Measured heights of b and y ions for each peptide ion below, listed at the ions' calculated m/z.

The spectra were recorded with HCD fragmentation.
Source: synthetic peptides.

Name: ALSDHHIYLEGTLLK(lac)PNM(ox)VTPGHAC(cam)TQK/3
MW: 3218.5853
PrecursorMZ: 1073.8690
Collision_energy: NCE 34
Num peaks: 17
147.113 177 y1
185.128 117 b2
469.230 176 b8++
524.246 219 b5
590.293 254 b10++
618.804 601 b11++
661.305 913 b6
669.328 195 b12++
774.389 999 b7
801.367 253 y7
937.453 570 b8
1050.537 373 b9
1179.579 496 b10
1337.648 249 b12
1450.733 263 b13
1563.817 401 b14
1763.933 234 b15

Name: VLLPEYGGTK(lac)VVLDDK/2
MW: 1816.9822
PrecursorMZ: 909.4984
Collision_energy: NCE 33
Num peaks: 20
147.113 95 y1
213.160 999 b2
262.140 308 y2
326.244 44 b3
377.167 228 y3
423.297 8 b4
490.251 324 y4
589.319 337 y5
633.832 32 y11++
688.388 184 y6
746.880 304 y13++
803.422 37 y14++
888.504 107 y7
989.551 66 y8
1046.573 159 y9
1103.594 449 y10
1266.658 560 y11
1395.700 178 y12
1492.753 507 y13
1605.837 35 y14

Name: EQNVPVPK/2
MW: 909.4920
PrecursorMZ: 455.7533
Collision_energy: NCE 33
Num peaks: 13
147.113 93 y1
220.647 7 y4++
244.166 999 y2
258.108 46 b2
343.234 48 y3
372.151 31 b3
440.287 367 y4
471.220 15 b4
539.355 51 y5
568.273 7 b5
653.398 116 y6
667.341 10 b6
781.457 5 y7

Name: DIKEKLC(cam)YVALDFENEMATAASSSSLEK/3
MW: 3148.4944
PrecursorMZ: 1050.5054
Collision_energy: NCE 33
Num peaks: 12
147.113 40 y1
276.155 18 y2
389.239 20 y3
476.271 34 y4
563.304 40 y5
650.336 35 y6
737.368 38 y7
808.405 26 y8
879.442 26 y9
965.441 12 y18++
980.490 10 y10
1051.527 999 y11

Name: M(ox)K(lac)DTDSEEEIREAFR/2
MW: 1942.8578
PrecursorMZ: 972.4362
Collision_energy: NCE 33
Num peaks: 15
175.119 231 y1
348.159 51 b2
393.224 100 y3
460.751 74 y7++
522.267 87 y4
525.272 64 y8++
589.794 42 y9++
633.310 999 y10++
690.823 66 y11++
741.347 808 y12++
791.452 57 y6
798.860 46 y13++
898.919 88 y14++
920.495 49 y7
1265.612 36 y10

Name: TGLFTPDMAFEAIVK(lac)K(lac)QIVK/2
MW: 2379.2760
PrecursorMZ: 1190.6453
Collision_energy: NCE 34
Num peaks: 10
147.113 336 y1
159.076 437 b2
246.181 309 y2
272.160 999 b3
687.440 554 y5
887.556 468 y6
986.624 672 y7
1170.746 215 y9
1446.857 236 y11
1861.014 293 y15